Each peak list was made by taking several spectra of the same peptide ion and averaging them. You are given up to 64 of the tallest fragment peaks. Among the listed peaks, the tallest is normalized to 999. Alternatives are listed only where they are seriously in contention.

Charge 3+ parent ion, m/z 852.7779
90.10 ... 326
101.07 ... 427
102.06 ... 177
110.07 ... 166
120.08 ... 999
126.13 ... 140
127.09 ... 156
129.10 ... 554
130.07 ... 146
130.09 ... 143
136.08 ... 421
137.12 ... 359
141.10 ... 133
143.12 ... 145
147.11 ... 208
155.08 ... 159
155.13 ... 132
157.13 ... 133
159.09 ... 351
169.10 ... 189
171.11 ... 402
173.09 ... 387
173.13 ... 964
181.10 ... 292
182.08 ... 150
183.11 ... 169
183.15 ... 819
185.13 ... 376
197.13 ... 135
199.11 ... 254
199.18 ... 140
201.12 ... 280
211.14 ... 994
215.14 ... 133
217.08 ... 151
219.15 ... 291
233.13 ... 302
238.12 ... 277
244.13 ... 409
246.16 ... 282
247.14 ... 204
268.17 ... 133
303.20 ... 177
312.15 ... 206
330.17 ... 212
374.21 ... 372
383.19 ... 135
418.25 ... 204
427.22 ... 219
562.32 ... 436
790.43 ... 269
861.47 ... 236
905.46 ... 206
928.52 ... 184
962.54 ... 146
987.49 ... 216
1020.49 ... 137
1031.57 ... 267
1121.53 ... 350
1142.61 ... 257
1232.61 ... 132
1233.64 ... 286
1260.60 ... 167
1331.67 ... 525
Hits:
1) TVPTLDN[Deamidated]WQLDLQGISDKLDGVK, uncertain, 60%
Fragment assignments: [(173.13, "a2"), (129.10, "y1-H2O"), (101.07, "imm(Q)"), (159.09, "imm(W)"), (201.12, "b2"), (1031.57, "y10"), (1142.61, "y11-NH3"), (861.47, "y8"), (147.11, "y1"), (303.20, "y3"), (183.11, "b2-H2O"), (130.09, "y1-NH3")]

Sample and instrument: The biological material was derived from Escherichia coli. Tandem mass spectra were obtained by HCD.